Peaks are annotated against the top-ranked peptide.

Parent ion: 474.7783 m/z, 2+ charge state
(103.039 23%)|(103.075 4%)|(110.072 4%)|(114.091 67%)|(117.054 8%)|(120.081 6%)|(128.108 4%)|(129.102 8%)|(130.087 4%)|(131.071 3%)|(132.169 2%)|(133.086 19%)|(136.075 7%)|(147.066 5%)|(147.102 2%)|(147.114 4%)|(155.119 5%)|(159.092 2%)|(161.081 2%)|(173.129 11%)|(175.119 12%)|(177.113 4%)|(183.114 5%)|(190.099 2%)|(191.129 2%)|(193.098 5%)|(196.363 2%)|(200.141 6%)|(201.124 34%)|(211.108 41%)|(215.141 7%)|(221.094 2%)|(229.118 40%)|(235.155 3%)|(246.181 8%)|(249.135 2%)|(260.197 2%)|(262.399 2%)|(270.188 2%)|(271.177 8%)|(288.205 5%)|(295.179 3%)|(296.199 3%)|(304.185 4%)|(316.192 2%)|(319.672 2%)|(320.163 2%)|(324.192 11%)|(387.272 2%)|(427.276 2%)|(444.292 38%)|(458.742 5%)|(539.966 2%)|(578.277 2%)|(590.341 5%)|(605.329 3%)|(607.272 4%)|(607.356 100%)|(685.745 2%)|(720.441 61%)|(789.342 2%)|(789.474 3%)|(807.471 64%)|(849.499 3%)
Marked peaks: 175.119 (y1 +R), 288.205 (y2 +I), 387.272 (y3 +V), 444.292 (y4 +G), 607.356 (y5 +Y), 304.185 (y5^2), 720.441 (y6 +I), 807.471 (y7 +S), 229.118 (b2 +(ac)-VS), 271.177 (y2-17), 211.108 (b2-18), 324.192 (b3-18), 114.091 (a1), 201.124 (a2), 193.098 (int YG-28), 221.094 (int YG), 320.163 (int YGV), 136.075 (imm Y)
Best candidate: (ac)-VSIYGVIR
ID confidence: very high
Mods: acetylation on the N-terminus
Chemical formula: C44H73N11O12
Precursor error: -2.1 ppm
Protein: Tenascin (TNC, P24821)
Position in protein: 1415-1422
Protein's organism: Homo sapiens
Neutral mass: 947.542 Da
Residues whose order the peaks leave open: none

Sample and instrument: Sample from Homo sapiens. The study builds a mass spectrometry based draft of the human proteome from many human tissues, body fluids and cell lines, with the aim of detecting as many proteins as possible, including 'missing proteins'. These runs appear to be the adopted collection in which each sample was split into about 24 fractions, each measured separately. Digest: trypsin. How were the ions fragmented? By HCD.